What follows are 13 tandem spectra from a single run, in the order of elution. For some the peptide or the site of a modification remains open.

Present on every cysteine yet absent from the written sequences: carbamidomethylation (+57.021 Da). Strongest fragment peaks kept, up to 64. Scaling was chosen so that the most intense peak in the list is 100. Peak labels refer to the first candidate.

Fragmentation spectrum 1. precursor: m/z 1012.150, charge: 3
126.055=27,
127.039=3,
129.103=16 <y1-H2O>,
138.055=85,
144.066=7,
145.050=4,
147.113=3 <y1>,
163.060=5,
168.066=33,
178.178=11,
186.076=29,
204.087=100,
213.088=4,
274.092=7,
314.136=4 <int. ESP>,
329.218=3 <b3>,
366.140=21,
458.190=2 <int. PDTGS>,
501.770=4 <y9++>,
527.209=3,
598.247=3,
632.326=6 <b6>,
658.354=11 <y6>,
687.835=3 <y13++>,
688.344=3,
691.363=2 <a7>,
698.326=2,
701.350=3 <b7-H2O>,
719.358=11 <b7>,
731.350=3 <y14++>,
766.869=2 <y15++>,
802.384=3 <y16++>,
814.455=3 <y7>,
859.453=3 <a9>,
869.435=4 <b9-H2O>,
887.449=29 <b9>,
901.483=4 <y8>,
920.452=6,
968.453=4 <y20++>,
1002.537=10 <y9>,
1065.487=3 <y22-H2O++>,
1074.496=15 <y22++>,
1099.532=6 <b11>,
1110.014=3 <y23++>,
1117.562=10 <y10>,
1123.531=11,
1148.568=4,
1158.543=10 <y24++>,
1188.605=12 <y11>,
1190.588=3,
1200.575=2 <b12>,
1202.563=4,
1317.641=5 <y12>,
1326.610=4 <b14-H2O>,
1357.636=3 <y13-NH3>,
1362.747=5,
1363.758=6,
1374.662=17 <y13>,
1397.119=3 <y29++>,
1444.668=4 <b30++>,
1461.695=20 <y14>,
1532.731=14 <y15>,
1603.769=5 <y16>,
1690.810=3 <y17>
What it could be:
1. KLSSSESPAPDTGSSAASGEADTSRPGTQQK, probability 99%
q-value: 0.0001
From protein: Kinesin-like protein KIF21A (Kif21a, Q9QXL2)
Stretches of unproven order: K1-L2, S4-E6, P10-D11, G13-S14, P26-Q30

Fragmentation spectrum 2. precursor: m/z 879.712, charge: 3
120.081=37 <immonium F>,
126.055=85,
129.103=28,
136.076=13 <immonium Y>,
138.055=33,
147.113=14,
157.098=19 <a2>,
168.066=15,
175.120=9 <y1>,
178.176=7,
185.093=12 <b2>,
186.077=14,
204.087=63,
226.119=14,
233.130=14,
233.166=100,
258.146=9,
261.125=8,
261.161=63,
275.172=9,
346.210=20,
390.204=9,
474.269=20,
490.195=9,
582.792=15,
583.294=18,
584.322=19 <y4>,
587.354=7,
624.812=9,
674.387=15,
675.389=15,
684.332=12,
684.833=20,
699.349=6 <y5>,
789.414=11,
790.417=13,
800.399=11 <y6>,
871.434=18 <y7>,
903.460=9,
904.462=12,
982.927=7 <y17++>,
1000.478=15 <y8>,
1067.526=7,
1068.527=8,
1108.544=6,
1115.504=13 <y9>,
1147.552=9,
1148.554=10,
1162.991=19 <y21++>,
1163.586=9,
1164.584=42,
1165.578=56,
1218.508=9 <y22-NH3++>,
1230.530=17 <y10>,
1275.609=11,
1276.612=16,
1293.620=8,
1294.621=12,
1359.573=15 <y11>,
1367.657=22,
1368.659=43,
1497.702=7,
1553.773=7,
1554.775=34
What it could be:
1. SPQGSSESTSSDKEDDEATDYVFR, probability 99%
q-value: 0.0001
Stretches of unproven order: S1-P2, G4-E7, S8-K13, Y21-F23

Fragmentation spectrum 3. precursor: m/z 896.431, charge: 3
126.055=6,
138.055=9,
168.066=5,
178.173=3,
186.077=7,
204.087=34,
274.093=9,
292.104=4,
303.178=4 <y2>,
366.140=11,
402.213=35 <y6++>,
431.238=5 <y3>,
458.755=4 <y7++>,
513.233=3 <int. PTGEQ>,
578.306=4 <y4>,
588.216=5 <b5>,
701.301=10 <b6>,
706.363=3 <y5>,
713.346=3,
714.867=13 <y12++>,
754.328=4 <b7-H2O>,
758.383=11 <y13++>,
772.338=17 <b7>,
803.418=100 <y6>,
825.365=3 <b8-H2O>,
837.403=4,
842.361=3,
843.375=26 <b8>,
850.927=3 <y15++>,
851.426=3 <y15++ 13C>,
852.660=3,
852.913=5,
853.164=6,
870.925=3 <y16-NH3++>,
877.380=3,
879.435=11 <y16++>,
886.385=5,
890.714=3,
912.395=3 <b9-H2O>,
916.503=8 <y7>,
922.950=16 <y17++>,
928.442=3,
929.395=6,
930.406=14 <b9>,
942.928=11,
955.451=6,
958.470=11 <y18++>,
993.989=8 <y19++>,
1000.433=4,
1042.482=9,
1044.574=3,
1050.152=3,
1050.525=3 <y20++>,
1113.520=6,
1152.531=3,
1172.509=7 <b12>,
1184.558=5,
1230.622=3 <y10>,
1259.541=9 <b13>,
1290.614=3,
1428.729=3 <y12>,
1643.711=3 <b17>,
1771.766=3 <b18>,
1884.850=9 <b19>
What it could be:
1. EAEEELAASGGQSPTGEQIPQFQQR, probability 99%
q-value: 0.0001
From protein: Microtubule-actin cross-linking factor 1, isoforms 6/7 (Macf1, Q69ZZ9)
Stretches of unproven order: E1-E5, G11-Q12, P14-T15, G16-E17, Q24-R25

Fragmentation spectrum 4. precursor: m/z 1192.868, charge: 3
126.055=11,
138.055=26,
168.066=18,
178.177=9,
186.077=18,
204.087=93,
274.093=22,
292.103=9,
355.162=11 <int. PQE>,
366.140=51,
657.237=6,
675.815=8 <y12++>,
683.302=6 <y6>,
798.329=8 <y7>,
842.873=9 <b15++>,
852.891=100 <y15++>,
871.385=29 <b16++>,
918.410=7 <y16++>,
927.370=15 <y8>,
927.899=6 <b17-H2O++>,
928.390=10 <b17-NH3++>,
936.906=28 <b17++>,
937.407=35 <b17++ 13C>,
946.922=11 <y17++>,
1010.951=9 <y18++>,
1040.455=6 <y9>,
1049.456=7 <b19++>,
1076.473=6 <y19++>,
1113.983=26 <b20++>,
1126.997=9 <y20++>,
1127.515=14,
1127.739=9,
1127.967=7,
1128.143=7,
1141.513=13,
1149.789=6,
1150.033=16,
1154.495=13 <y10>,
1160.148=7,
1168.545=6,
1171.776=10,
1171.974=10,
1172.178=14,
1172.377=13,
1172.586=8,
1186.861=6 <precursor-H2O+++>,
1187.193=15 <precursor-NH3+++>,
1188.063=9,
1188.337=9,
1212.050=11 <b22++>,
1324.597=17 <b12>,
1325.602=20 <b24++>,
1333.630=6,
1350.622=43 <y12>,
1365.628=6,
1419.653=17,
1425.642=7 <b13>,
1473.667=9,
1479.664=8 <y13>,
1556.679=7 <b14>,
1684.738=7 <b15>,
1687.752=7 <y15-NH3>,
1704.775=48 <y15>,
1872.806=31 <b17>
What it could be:
1. YVSSDGTEKEEVTMQGMPQEPVNIEDGDNYSK, probability 90%
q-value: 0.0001
From protein: Ankyrin-2 (Ank2, Q8C8R3)
Stretches of unproven order: Y1-V12, P18-Q19, P21-V22, G27-K32

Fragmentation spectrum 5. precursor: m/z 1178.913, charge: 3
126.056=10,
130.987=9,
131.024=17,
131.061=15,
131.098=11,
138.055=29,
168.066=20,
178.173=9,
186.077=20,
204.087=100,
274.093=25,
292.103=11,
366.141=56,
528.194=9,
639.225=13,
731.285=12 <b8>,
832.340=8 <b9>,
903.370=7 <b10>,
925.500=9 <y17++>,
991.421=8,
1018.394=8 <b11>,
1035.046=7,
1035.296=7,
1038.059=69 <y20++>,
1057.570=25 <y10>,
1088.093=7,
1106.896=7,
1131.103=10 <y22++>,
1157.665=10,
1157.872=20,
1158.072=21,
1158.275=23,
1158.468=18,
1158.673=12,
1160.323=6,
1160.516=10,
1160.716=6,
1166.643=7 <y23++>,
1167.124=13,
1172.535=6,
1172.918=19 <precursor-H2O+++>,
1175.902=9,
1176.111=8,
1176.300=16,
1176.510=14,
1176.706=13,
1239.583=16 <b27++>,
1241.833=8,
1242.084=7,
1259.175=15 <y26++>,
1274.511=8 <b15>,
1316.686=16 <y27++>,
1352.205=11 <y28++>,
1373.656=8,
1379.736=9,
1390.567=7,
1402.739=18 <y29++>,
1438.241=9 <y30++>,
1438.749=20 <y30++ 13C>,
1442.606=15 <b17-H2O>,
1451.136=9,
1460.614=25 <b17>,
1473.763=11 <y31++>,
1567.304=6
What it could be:
1. SEGEGEAATADGGAASVPGAGPKPWQVPASASEVQIR, probability 90%
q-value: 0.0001
From protein: BRISC and BRCA1-A complex member 1 (Babam1, Q3UI43)
Stretches of unproven order: S1-E6, G12-A14, S16-V17, P18-A20, G21-V27, P28-R37

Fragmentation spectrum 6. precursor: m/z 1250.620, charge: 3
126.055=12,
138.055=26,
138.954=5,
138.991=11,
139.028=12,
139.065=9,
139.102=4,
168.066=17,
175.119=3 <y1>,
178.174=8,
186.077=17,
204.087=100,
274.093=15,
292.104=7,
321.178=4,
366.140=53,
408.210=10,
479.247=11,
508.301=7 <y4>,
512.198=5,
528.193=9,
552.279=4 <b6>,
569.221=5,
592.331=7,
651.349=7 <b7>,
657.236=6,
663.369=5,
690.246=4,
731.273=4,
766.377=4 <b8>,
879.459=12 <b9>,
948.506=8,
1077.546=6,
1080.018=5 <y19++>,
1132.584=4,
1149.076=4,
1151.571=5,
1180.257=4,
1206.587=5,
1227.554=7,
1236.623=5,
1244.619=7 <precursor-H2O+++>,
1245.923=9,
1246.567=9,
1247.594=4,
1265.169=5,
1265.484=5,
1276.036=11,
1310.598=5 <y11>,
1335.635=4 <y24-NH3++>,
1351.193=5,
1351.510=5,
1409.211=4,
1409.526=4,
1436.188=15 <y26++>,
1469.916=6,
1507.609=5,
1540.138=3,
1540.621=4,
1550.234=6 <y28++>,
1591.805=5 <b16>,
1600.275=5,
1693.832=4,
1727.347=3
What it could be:
1. NPSGPVVDLPSTAQVEPSVTYTSLGQETEEEPHVR, probability 60%

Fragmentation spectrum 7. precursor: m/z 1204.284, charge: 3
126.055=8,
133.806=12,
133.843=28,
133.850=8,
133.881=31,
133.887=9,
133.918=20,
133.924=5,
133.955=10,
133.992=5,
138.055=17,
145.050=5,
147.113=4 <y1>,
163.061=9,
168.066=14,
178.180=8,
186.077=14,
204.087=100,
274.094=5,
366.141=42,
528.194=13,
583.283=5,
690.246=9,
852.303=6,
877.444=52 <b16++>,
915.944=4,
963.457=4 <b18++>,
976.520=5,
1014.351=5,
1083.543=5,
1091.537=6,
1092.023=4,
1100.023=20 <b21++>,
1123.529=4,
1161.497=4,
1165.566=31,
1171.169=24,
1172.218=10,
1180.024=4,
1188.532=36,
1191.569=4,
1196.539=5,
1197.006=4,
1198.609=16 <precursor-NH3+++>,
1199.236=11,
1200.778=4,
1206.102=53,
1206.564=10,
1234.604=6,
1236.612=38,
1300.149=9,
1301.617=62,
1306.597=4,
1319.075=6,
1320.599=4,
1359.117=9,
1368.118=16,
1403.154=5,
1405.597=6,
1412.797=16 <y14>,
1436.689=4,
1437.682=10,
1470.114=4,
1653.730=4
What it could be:
1. LGVHALSCHGWVLGEHGDSSVPVWSGVNVAGVSLK, probability 60%

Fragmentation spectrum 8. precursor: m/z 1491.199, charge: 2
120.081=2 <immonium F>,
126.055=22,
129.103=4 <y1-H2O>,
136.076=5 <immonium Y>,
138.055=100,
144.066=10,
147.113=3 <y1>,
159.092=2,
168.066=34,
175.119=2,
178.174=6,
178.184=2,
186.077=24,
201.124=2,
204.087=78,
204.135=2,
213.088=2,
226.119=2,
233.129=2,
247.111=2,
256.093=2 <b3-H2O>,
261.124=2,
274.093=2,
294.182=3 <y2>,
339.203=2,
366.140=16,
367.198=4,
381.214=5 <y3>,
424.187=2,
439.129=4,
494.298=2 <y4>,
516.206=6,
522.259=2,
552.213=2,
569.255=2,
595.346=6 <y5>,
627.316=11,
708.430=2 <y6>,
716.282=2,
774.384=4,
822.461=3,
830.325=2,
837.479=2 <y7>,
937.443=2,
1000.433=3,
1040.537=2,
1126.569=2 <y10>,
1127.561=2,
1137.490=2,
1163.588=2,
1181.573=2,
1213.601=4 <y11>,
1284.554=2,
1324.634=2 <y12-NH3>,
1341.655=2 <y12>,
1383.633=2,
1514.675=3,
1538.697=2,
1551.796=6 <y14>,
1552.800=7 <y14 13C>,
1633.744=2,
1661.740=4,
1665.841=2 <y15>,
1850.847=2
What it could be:
1. GSEYLCYDLSQNPIQSSSDEITLSFK, probability 90%
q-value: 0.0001
Stretches of unproven order: G1-Q11, P13-I14, S17-D19

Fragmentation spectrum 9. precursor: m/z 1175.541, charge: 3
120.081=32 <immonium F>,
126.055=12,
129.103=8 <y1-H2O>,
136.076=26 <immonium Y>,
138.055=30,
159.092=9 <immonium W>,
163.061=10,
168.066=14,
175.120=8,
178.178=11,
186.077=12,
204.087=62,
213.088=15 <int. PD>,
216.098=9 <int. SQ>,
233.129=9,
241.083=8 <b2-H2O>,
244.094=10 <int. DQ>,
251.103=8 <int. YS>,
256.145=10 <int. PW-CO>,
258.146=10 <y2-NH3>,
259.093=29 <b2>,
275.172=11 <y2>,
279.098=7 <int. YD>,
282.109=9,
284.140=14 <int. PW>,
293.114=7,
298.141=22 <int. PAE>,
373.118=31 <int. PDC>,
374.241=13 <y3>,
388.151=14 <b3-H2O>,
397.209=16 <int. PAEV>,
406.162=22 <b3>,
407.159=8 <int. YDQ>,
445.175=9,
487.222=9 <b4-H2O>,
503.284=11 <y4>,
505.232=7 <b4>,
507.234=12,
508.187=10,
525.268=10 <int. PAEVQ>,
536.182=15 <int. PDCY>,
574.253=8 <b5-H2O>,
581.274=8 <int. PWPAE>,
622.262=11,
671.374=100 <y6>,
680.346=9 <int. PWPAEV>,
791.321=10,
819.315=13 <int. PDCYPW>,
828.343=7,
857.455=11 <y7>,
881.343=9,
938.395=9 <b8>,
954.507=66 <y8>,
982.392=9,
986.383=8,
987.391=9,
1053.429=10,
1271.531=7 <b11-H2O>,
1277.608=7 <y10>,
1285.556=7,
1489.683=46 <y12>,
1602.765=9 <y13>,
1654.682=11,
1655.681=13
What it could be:
1. EEFVSSQMYSTNYDQILPDCYPWPAEVQK, probability 90%
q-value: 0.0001
From protein: NADP-dependent malic enzyme (Me1, P06801)
Stretches of unproven order: S5-M8, Y9-I16, P18-D19, C20-Y21, P24-A25, Q28-K29
Probable second peptide in the scan: QTFTGHESDINAICFFPNGNAFATGSDDATCR [z=3] - 175.120 (y1); 507.234 (y4); 622.262 (y5); 881.343 (y8); 982.392 (y9); 1053.429 (y10)

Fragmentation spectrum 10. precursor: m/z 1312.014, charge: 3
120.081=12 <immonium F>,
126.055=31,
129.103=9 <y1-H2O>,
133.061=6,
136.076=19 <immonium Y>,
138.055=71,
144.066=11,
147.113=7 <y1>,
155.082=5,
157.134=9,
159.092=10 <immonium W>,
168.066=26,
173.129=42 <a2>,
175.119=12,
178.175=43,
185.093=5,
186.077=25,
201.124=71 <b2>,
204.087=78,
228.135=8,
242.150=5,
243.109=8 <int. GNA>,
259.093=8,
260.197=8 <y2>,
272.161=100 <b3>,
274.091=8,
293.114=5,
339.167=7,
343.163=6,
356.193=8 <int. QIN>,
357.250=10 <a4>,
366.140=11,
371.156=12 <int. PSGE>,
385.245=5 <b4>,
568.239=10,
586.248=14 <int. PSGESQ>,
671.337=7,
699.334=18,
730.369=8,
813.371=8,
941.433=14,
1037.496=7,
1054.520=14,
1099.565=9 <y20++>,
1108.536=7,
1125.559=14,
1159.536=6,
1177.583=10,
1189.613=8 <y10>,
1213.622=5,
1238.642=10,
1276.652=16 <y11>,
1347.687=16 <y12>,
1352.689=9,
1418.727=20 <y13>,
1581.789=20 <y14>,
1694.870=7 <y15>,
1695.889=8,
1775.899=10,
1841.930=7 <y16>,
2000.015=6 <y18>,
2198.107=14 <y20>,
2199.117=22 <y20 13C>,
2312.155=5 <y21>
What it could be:
1. TVAIPSGESQINQIALNPTGTFLYAASGNAVRMWDLK, probability 90%
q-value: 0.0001
From protein: Kinesin-like protein KIF21A (Kif21a, Q9QXL2)
Stretches of unproven order: T1-V2, P5-L16, P18-T19, G20-T21, G28-D35

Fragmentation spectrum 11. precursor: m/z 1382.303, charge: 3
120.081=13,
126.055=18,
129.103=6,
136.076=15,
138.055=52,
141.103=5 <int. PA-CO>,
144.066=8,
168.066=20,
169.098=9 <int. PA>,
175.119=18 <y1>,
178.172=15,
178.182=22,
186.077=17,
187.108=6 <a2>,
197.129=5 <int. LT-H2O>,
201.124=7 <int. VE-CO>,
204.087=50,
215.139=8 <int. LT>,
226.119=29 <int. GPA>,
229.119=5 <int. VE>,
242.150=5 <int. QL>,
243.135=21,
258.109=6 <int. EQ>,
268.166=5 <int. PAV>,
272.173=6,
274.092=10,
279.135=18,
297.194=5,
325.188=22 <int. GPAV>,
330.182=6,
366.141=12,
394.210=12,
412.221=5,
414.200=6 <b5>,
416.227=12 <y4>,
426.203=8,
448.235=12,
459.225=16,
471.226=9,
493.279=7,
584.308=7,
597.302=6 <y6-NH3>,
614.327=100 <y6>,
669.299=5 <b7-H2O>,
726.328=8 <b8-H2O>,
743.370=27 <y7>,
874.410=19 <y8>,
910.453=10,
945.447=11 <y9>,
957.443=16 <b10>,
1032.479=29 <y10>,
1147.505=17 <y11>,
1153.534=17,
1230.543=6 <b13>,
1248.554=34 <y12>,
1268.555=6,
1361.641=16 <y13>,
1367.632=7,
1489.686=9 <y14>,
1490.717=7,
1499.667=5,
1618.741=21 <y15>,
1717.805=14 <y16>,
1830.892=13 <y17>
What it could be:
1. DVAGASWGNVSGEEEEEEDGPAVLVEQLTDSAMEPTGPSR, probability 90%
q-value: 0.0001
From protein: Guanine nucleotide-binding protein-like 1 (Gnl1, P36916)
Stretches of unproven order: D1-A5, S6-V10, S11-E13, E14-V23, P35-T36, G37-S39

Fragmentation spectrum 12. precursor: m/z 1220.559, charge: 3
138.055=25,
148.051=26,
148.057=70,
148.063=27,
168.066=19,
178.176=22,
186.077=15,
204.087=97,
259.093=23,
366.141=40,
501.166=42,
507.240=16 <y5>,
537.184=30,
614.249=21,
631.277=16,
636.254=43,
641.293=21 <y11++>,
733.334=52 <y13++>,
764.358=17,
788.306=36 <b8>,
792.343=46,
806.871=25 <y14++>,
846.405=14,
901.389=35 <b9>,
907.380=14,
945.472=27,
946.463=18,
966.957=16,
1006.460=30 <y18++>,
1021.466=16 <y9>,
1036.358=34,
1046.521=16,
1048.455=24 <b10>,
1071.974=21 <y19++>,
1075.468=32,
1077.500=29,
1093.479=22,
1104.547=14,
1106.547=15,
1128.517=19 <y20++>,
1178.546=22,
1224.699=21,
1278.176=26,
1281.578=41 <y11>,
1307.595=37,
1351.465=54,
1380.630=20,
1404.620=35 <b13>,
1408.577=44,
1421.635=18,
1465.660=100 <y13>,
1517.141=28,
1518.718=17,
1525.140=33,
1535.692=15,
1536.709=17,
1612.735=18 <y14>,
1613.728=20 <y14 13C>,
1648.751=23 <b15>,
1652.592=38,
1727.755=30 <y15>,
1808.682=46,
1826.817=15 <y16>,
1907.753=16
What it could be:
1. GSGDDQEVLFDQILMGQVDFPSPYWDNVSDSAK, probability 90%
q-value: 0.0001
Stretches of unproven order: G1-V8, D11-I13, G16-Q17, P21-S22, P23-Y24, W25-V28, S29-K33

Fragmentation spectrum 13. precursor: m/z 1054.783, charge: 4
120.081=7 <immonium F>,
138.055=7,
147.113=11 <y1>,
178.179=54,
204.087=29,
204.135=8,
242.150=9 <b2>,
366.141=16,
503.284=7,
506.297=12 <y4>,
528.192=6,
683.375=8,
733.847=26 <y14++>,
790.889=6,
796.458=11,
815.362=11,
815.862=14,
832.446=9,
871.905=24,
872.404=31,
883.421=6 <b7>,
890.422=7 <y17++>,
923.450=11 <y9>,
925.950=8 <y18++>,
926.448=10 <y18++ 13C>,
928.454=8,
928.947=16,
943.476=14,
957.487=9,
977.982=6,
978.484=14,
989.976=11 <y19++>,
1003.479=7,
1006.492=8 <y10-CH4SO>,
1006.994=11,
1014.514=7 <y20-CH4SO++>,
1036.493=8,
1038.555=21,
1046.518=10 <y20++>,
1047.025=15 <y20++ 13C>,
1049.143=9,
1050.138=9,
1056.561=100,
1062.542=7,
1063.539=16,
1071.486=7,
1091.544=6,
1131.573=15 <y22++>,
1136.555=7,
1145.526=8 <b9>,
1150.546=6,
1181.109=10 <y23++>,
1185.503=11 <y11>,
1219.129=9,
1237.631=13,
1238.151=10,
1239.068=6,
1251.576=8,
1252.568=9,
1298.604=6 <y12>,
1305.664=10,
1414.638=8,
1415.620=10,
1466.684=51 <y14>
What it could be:
1. LQYSLDYDFQNNQLLVGIIQAAELPALDM[Oxidation]GGTSDPYVK, probability 65%
2. IQYSLDYDFQNNQLLVGIIQAAELPALDM[Oxidation]GGTSDPYVK, probability 25%
Probable second peptide in the scan: SEEMTLAQLFLQSEAAYCCVSELGELGK [z=3] - 204.135 (y2); 503.284 (y5); 832.446 (y8); 1003.479 (b9); 1091.544 (y10); 1150.546 (b10); 1251.576 (y11); 1414.638 (y12)

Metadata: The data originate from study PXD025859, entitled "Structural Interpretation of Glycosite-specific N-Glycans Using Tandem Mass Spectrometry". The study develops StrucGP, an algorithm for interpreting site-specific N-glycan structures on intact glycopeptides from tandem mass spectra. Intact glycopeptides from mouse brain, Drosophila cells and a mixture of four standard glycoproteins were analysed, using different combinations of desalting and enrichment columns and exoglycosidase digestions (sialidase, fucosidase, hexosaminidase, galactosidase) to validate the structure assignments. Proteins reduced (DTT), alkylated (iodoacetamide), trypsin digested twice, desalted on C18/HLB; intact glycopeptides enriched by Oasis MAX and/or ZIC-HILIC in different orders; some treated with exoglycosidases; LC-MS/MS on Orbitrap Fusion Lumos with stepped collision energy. Recorded for this sample: organism: Mus musculus; material: brain; treatment: untreated; extract: MAX glycopeptide enrichment. Proteins were proteolysed with trypsin. Mass spectrometer: Orbitrap Fusion Lumos. Fragmentation method: HCD.